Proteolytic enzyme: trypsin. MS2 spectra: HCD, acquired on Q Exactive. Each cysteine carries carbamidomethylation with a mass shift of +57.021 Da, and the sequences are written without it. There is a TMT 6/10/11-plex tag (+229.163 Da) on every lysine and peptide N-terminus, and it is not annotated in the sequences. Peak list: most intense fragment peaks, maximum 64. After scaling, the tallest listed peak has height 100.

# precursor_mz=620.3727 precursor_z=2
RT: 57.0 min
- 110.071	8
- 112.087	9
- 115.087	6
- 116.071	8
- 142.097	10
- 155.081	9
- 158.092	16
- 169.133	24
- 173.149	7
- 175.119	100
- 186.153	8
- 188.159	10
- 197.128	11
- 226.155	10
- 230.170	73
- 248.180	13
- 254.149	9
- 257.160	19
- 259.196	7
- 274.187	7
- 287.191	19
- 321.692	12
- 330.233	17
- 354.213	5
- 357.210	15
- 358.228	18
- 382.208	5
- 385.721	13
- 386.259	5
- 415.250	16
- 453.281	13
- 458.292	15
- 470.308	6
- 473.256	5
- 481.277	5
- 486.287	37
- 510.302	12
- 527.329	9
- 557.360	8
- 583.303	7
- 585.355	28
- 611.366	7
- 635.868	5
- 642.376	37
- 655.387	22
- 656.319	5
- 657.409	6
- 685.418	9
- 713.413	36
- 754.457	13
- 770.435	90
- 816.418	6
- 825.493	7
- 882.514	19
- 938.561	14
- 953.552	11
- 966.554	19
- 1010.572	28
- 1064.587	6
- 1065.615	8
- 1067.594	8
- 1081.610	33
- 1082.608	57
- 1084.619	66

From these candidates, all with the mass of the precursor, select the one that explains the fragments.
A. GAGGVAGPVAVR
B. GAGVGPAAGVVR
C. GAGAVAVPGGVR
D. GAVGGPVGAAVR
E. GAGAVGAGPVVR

E
Totals of matched b and y ions: 11 for A, 10 for B, 14 for C, 8 for D and 19 for E.

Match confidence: very strong
Peaks accounted for: imm(R-NH3) (112.087), int GP (155.081), y1-NH3 (158.092), int PV-CO (169.133), y1 (175.119), int PV (197.128), intact tag (230.170), int GPV (254.149), y2-NH3 (257.160), a1 (259.196), y2 (274.187), b1 (287.191), a2 (330.233), b2 (358.228), b3 (415.250), y4-NH3 (453.281), a4 (458.292), y4 (470.308), b4 (486.287), y5-NH3 (510.302), y5 (527.329), a5 (557.360), b5 (585.355), parent-H2O++ (611.366), b6 (642.376), y7 (655.387), a7 (685.418), b7 (713.413), y8 (754.457), b8 (770.435), y9 (825.493), y10 (882.514), a10 (938.561), y11 (953.552), b10 (966.554), b11 (1065.615)